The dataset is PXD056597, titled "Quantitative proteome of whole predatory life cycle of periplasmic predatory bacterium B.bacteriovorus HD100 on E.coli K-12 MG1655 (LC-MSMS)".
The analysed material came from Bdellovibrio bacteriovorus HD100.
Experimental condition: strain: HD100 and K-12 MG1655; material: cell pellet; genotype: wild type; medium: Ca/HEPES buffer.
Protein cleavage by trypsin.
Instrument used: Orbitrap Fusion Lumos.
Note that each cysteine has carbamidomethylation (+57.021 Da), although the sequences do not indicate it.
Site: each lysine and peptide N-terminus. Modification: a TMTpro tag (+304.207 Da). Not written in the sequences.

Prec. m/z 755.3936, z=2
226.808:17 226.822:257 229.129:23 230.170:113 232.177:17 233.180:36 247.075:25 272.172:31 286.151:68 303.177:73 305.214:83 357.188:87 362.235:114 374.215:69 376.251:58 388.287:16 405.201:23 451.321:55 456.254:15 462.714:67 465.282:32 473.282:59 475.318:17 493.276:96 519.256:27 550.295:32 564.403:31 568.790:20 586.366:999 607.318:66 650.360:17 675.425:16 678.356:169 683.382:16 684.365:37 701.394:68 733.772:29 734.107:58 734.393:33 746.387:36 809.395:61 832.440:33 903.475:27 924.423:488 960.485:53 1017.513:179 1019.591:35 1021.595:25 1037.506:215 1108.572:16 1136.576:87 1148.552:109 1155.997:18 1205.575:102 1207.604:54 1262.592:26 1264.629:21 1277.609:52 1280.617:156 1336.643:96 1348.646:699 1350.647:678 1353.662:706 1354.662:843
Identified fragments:
| m/z | ion |
|---|---|
| 303.177 | y3 +GAR |
| 374.215 | y4 +A |
| 473.282 | y5 +V |
| 586.366 | y6 +L |
| 701.394 | y7 +D |
| 832.440 | y8 +M |
| 903.475 | y9 +A |
| 960.485 | y10 +G |
| 1017.513 | y11 +G |
| 1148.552 | y12 +M |
| 362.235 | b1 +G |
| 493.276 | b2 +M |
| 550.295 | b3 +G |
| 607.318 | b4 +G |
| 678.356 | b5 +A |
| 809.395 | b6 +M |
| 924.423 | b7 +D |
| 1037.506 | b8 +L |
| 1136.576 | b9 +V |
| 1207.604 | b10 +A |
| 1264.629 | b11 +G |
| 229.129 | y2-NH3 |
| 286.151 | y3-NH3 |
| 357.188 | y4-NH3 |
| 456.254 | y5-NH3 |
| 683.382 | y7-H2O |
| 684.365 | y7-NH3 |
| 465.282 | a2 |
| 650.360 | a5 |
| 1108.572 | a9 |
| 746.387 | p-H2O++ |
| 247.075 | internal MD |
| 305.214 | tag ion |
Likeliest peptide: GMGGAMDLVAGAR
How sure: almost certain
Competing matches: none
Elemental formula: C56[13C]7H109N17[15N]2O19S2
Calculated mass: 1508.7764 Da
Precursor error: -2.5 ppm
Cleavages seen: 11 of 12
Protein match: 3-oxoacid CoA-transferase subunit B (Bd2097, Q6MLB7)
Position in protein: 125-137
Protein's organism: Bdellovibrio bacteriovorus
Residues the ladder does not order: A12-R13